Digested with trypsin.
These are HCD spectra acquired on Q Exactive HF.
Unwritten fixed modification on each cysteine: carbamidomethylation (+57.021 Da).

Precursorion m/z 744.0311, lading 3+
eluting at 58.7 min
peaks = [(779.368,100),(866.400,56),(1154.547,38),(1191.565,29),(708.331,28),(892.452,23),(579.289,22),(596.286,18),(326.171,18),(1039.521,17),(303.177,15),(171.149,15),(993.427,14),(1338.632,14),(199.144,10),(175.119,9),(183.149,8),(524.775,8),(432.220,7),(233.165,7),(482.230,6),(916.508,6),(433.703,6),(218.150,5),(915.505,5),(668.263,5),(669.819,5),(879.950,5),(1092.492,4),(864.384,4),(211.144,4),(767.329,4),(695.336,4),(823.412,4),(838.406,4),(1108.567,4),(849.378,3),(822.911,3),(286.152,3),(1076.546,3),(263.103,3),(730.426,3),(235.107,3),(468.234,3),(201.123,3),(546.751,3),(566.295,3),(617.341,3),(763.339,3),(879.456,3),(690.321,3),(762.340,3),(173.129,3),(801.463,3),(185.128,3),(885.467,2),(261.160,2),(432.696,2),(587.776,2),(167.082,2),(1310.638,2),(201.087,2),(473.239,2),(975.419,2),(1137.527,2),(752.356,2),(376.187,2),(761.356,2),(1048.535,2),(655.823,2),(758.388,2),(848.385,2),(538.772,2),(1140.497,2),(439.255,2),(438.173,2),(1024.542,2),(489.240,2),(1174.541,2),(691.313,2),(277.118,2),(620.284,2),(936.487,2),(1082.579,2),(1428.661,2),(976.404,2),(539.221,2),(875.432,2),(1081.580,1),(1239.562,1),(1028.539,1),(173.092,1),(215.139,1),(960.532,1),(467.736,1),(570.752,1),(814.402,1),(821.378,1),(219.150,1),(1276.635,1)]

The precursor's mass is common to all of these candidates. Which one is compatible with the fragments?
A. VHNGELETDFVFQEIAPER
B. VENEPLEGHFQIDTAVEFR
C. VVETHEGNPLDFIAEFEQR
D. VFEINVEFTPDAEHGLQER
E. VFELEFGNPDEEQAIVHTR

The answer is C, VVETHEGNPLDFIAEFEQR.

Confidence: secure, 99%
Labelled peaks:
m/z 171.149: a2
m/z 173.092: internal AE-CO
m/z 175.119: y1
m/z 183.149: internal PL-CO
m/z 185.128: internal IA
m/z 199.144: b2
m/z 201.087: internal AE
m/z 211.144: internal PL
m/z 233.165: internal FI-CO
m/z 235.107: internal DF-CO
m/z 261.160: internal FI
m/z 263.103: internal DF
m/z 277.118: internal EF
m/z 286.152: y2-NH3
m/z 303.177: y2
m/z 326.171: internal PLD
m/z 376.187: internal LDF
m/z 432.220: y3
m/z 433.703: b8++
m/z 438.173: internal HEGN
m/z 473.239: internal PLDF
m/z 482.230: b9++
m/z 538.772: b10++
m/z 566.295: b5
m/z 579.289: y4
m/z 587.776: b11-NH3++
m/z 596.286: b11++
m/z 669.819: b12++
m/z 690.321: y5-H2O
m/z 695.336: b6
m/z 708.331: y5
m/z 752.356: b7
m/z 761.356: y6-H2O
m/z 762.340: y6-NH3
m/z 779.368: y6
m/z 838.406: a8
m/z 848.385: b8-H2O
m/z 849.378: b8-NH3
m/z 866.400: b8
m/z 875.432: y7-NH3
m/z 892.452: y7
m/z 1039.521: y8
m/z 1076.546: b10
m/z 1137.527: y9-NH3
m/z 1154.547: y9
m/z 1174.541: b11-NH3
m/z 1191.565: b11
m/z 1310.638: a12
m/z 1338.632: b12